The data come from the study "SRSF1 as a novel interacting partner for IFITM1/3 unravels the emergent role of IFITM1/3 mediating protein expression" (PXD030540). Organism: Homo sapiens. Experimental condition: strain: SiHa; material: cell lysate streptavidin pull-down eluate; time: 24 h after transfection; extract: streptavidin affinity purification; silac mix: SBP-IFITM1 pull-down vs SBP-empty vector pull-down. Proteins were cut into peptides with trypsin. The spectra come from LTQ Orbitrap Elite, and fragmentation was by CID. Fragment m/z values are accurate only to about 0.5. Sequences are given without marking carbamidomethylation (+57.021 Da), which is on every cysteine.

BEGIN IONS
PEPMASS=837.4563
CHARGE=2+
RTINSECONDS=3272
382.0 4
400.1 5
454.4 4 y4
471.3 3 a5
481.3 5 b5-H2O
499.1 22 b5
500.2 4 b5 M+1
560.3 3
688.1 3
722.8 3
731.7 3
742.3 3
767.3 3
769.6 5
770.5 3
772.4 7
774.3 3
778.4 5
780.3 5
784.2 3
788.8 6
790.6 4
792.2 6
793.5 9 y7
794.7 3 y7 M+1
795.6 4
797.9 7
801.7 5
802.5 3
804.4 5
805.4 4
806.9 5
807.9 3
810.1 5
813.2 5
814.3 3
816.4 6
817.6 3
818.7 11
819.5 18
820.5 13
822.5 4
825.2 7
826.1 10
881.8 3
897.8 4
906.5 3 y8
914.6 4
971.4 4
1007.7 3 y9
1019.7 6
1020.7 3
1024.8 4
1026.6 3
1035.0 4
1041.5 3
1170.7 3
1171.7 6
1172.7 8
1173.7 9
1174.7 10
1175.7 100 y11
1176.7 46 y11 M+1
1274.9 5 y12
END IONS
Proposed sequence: EAQAVPATLPELEATK[+6.0201] [possible]